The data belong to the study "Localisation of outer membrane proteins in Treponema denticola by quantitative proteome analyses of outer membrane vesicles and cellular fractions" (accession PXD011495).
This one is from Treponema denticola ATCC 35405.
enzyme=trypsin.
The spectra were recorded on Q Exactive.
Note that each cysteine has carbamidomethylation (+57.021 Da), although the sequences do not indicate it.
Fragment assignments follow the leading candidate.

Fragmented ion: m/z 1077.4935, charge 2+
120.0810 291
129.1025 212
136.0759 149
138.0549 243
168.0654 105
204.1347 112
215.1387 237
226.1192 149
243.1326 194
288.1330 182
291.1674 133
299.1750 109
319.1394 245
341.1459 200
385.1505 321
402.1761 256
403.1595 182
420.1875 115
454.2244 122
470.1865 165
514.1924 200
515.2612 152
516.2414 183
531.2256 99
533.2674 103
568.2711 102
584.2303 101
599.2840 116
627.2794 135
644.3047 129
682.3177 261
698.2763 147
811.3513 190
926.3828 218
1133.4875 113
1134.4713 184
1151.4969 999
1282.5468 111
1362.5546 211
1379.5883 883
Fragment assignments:
- 204.1347: y2
- 291.1674: y3
- 454.2244: y4
- 568.2711: y5
- 682.3177: y6
- 811.3513: y7
- 926.3828: y8
- 1151.4969: y10
- 1282.5468: y11
- 1379.5883: y12
- 243.1326: b2
- 129.1025: y1-H2O
- 1133.4875: y10-H2O
- 1134.4713: y10-NH3
- 1362.5546: y12-NH3
- 644.3047: b6-H2O
- 215.1387: a2
- 226.1192: int. PQ
- 319.1394: int. NGF
- 341.1459: int. PQD
- 420.1875: int. NGFT
- 470.1865: int. PQDE
- 584.2303: int. PQDEN
- 698.2763: int. PMPQDE
- 120.0810: immonium F
- 136.0759: immonium Y
Sequence: LENGFTIPMPQDENNYSGK
Assignment confidence: very high, 99%
Modified residues: none
Theoretical neutral mass: 2152.9735 Da
Error: -0.5 ppm
Matched intensity: 71%
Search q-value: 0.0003
Protein match: HicB family protein (TDE_0481, Q73QG2)
Species: Treponema denticola
Measured neutral mass: 2152.972 Da
Order not shown by the fragments: L1-E2, N3-I7, P10-Q11, G18-K19